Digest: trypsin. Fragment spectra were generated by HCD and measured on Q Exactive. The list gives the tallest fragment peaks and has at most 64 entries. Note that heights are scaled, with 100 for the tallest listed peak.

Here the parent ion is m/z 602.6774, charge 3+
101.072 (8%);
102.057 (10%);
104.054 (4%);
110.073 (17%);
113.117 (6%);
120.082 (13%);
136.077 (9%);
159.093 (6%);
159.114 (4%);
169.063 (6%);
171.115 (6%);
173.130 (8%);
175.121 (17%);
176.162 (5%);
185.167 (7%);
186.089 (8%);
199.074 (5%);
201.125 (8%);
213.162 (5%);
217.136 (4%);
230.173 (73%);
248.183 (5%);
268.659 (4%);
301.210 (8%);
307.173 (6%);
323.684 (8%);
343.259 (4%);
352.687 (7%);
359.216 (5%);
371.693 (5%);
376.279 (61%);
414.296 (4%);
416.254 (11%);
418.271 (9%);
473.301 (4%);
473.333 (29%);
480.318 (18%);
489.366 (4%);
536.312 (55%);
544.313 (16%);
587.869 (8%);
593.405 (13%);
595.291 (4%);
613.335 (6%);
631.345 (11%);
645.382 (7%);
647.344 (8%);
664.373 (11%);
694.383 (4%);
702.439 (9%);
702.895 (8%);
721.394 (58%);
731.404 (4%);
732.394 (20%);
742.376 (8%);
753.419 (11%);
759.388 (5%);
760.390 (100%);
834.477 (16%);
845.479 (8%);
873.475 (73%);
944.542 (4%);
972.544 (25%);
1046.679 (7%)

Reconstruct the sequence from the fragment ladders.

The precursor is at m/z 602.6774, its charge is 3+, and its neutral mass is 1805.010 Da.

y-ion ladder, read starting at the C-terminus, from H2O plus a proton (19.018):
y1 376.279: +357.261 = K(+229.16)
y2 536.312: +160.033 = C(+57.02)
y3 664.373: +128.061 = Q
y4 721.394: +57.021 = G
y5 834.477: +113.083 = L/I
The whole peptide (MH+) lies 971.54 above the last y ion, matching a gap, left open

b series from the N-terminal end, starting value H+ (1.007):
b1 416.254: +415.247 = W with the terminal +229.16
b2 544.313: +128.059 = Q
b3 631.345: +87.032 = S
b4 760.390: +129.045 = E
b5 873.475: +113.085 = L/I
b6 972.544: +99.069 = V

Matched peptide: (tmt)-WQSEIVIGQC(cam)K(tmt). Calculated mass: 1804.991 Da. Telling L from I takes more than these masses.

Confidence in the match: 0.99
What each peak is: 101.072 = immonium Q, 102.057 = immonium E, 159.093 = immonium W, 171.115 = internal-IG, 185.167 = internal-IV-CO, 186.089 = internal-GQ, 213.162 = internal-IV, 230.173 = whole tag, 268.659 = y2^2, 352.687 = y4-NH3^2, 376.279 = y1, 416.254 = b1, 536.312 = y2, 544.313 = b2, 613.335 = b3-H2O, 631.345 = b3, 647.344 = y3-NH3, 664.373 = y3, 721.394 = y4, 732.394 = a4, 742.376 = b4-H2O, 760.390 = b4, 834.477 = y5, 845.479 = a5, 873.475 = b5, 972.544 = b6